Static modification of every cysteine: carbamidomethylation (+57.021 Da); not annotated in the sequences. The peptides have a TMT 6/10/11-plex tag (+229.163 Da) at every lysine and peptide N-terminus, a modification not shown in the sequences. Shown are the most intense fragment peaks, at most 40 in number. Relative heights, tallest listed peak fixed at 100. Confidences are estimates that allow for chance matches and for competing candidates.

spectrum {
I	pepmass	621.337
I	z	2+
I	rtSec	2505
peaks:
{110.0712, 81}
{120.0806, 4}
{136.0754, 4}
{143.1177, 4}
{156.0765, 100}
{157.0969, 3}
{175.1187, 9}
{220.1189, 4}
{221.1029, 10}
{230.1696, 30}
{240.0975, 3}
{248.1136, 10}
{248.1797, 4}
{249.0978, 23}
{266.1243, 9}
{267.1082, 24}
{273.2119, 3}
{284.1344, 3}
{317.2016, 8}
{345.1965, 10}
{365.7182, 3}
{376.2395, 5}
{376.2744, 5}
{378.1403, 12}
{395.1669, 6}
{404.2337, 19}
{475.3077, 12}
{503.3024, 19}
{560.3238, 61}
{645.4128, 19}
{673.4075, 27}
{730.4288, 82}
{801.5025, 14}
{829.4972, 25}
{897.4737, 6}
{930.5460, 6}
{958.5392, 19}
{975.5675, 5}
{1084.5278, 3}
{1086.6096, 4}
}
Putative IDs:
1. SSVGIGVEQH - almost certain
PTMs: only the fixed ones | Calculated monoisotopic mass: 1240.6615 Da | Backbone bonds with an ion: 9 of 9 | Species: Drosophila melanogaster | Observed mass: 1240.659 Da | Termini: one end was not made by the enzyme | Order not shown by the fragments: none
Matched peaks: Imm-H at 110.0712; y1 at 156.0765; int. VG at 157.0969; whole tag at 230.1696; y2-H2O at 266.1243; y2-NH3 at 267.1082; y2 at 284.1344; b1 at 317.2016; a2 at 376.2395; y3-H2O at 395.1669; b2 at 404.2337; a3 at 475.3077; b3 at 503.3024; b4 at 560.3238; a5 at 645.4128; b5 at 673.4075; b6 at 730.4288; a7 at 801.5025; b7 at 829.4972; a8 at 930.5460; b8 at 958.5392

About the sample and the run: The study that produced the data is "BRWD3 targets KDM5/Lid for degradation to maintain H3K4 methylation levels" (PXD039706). The biological material was derived from Drosophila melanogaster. Recorded for this sample: material: embryos; time: 18-24 h after egg laying; extract: anti-HA immunoprecipitation; mixed conditions: BRWD3-HA IP and Oregon-R control IP, 3 replicates each. Peptides were generated by digestion with trypsin. Which instrument and fragmentation? Orbitrap Fusion and HCD.